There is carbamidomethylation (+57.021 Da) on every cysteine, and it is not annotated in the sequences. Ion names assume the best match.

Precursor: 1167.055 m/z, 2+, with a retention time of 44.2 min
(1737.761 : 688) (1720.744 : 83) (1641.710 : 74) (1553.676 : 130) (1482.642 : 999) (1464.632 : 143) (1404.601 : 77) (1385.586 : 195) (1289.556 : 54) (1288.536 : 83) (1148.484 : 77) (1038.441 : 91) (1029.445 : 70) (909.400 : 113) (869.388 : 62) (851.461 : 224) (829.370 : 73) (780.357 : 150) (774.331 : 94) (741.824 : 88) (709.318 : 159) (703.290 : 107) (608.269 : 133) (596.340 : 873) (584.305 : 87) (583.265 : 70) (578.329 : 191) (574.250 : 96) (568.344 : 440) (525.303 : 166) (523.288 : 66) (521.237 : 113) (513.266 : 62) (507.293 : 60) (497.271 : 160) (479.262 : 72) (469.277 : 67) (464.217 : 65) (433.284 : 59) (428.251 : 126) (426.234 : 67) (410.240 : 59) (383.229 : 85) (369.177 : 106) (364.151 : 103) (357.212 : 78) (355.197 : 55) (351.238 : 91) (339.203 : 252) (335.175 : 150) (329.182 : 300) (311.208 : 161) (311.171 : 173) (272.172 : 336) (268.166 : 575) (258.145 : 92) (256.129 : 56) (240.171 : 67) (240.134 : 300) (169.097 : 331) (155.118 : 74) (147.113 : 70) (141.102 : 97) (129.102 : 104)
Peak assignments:
y(1) +K: 147.113
y(3) +GM: 335.175
y(4) +E: 464.217
y(5) +G: 521.237
y(6) +S: 608.269
y(7) +T: 709.318
y(8) +A: 780.357
y(9) +E: 909.400
y(10) +E: 1038.441
y(12) +SY: 1288.536
y(13) +P: 1385.586
y(14) +P: 1482.642
y(14)(2+): 741.824
y(15) +A: 1553.676
y(17) +PS: 1737.761
y(17)(2+): 869.388
b(2) +KE: 258.145
b(3) +A: 329.182
b(4) +P: 426.234
b(5) +A: 497.271
b(6) +V: 596.340
b(9) +PSA: 851.461
b(11)(2+) +PP: 523.288
y(1)-H2O: 129.102
y(14)-H2O: 1464.632
y(17)-NH3: 1720.744
b(2)-H2O: 240.134
b(3)-H2O: 311.171
b(5)-H2O: 479.262
b(6)-H2O: 578.329
a(5): 469.277
a(6): 568.344
AP-CO internal: 141.102
AP internal: 169.097
PSA internal: 256.129
PAV internal: 268.166
APAV internal: 339.203
AVPS internal: 355.197
EAPA internal: 369.177
PPSYE internal: 574.250
PPSYEE internal: 703.290
Candidate sequences:
- KEAPAVPSAPPSYEEATSGEGMK	99%
PTMs: none
Chemical formula: C100H157N25O37S
Monoisotopic mass: 2332.0893 Da
Explained intensity: 79%
Protein: Protein lifeguard 2 (FAIM2, Q9BWQ8)
Position in protein: 26-48
Observed mass: 2332.095 Da

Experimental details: Organism(s): Homo sapiens. The protease used was trypsin. The technique used to fragment the peptides was HCD.